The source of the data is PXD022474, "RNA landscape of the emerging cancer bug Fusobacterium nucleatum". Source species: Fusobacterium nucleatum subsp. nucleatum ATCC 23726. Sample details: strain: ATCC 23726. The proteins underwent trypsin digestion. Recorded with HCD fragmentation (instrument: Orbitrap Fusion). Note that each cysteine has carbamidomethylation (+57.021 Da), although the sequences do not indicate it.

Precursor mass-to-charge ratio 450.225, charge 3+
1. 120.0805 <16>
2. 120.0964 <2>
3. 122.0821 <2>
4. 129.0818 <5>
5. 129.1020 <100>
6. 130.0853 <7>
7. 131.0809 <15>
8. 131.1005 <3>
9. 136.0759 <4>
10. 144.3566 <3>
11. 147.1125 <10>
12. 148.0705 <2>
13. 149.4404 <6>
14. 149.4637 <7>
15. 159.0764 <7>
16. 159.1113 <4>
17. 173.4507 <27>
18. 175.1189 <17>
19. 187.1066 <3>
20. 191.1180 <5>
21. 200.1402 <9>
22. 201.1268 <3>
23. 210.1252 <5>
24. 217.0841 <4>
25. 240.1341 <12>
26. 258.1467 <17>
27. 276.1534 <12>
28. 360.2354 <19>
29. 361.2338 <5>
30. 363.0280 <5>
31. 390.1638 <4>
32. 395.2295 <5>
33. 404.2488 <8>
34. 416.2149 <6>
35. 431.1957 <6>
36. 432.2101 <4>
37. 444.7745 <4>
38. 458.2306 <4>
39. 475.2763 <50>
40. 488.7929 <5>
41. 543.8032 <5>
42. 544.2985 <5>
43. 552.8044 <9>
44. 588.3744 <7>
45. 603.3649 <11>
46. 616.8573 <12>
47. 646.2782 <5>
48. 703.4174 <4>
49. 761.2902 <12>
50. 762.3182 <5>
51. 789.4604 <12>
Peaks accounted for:
- y1, 147.1125
- y2, 276.1534
- y3, 404.2488
- y5, 588.3744
- b2, 159.0764
- b4, 416.2149
- b6, 646.2782
- b7, 761.2902
- y1-H2O, 129.1020
- y1-NH3, 130.0853
- y2-H2O, 258.1467
- y8-H2O 2+, 458.2306
- a2, 131.0809
First choice: SAKEDDDLAKEK (99%)
Modifications: none | Theoretical neutral mass: 1347.6518 Da | Matched intensity: 40% | Cleavages seen: 7 of 11 | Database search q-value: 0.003 | Protein: peptidylprolyl isomerase (HMPREF0397_0661, D5RBS6) | Residues: 341-352 | Measured neutral mass: 1347.653 Da | Residues whose order the peaks leave open: S1-A2, K3-E4, L8-A9